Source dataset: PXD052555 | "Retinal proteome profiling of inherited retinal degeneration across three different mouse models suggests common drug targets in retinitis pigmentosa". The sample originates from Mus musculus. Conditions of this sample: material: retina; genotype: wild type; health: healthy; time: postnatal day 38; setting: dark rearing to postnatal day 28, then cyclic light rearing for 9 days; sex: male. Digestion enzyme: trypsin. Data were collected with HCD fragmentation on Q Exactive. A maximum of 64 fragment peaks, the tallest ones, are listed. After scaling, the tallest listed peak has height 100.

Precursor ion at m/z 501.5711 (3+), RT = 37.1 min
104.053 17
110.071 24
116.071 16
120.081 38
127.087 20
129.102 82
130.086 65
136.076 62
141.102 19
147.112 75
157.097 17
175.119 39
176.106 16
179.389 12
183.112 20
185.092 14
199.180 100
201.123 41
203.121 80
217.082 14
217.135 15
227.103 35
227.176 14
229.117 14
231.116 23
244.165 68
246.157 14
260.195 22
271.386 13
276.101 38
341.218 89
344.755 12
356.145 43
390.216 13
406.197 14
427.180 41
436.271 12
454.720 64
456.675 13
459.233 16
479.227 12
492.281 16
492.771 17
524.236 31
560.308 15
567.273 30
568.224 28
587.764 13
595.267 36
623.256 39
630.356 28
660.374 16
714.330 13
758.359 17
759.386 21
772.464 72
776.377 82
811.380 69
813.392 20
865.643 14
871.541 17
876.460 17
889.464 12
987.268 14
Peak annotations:
- 147.112: y1 +K
- 244.165: y2 +P
- 341.218: y3 +P
- 714.330: y6 +DEE
- 811.380: y7 +P
- 406.197: y7(2+)
- 454.720: y8(2+) +P
- 524.236: b5
- 595.267: b6 +A
- 129.102: y1-H2O
- 130.086: y1-NH3
- 141.102: a2
- 567.273: a6
- 356.145: int. PEE
- 427.180: int. APEE
- 568.224: int. PPDEE
Candidate: PAPEEAPPDEEPPK [99%]
Molecular formula: C66H99N15O25; Calculated monoisotopic mass: 1501.6937 Da; Share of listed intensity explained: 39%; Protein match: Rod outer segment membrane protein 1 (Rom1, P32958); Observed mass: 1501.691 Da